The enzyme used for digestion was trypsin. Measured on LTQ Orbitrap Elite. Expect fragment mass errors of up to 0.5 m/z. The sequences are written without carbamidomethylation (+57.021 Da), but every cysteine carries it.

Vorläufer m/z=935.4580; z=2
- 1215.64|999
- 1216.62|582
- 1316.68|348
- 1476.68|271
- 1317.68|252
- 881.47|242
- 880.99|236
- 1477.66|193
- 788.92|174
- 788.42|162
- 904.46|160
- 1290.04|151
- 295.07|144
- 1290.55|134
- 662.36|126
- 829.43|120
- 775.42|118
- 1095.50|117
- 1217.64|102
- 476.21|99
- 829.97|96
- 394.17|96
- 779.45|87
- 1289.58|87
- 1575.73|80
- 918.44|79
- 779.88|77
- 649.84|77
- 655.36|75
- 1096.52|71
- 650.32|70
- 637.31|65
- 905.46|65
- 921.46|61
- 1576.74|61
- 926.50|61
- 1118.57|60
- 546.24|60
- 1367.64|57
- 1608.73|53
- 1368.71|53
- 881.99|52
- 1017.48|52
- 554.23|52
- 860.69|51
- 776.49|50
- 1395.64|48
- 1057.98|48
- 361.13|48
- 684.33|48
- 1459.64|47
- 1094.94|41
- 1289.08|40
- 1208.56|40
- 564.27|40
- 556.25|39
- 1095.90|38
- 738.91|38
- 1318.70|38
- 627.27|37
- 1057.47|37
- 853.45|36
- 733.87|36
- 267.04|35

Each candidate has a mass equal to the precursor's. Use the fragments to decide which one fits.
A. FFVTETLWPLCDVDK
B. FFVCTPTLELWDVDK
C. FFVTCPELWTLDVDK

B.

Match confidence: 99%
Fragment ions: {"1215.64": "y(10)", "1216.62": "y(10) M+1", "1316.68": "y(11)", "1476.68": "y(12)", "1317.68": "y(11) M+1", "1477.66": "y(12) M+1", "788.42": "y(13)^2", "904.46": "y(7)", "295.07": "b(2)", "662.36": "y(5)", "775.42": "y(6)", "1095.50": "b(9)", "476.21": "y(4)", "394.17": "b(3)", "779.45": "y(13)-H2O^2", "1575.73": "y(13)", "649.84": "y(11)-H2O^2", "655.36": "b(5)", "637.31": "b(5)-H2O", "905.46": "y(7) M+1", "1576.74": "y(13) M+1", "926.50": "p-H2O^2", "1118.57": "y(9)", "1608.73": "b(13)", "1017.48": "y(8)", "554.23": "b(4)", "776.49": "y(6) M+1", "361.13": "y(3)", "1459.64": "y(12)-NH3", "1208.56": "b(10)", "738.91": "y(12)^2", "627.27": "a(5)", "853.45": "b(7)", "267.04": "a(2)"}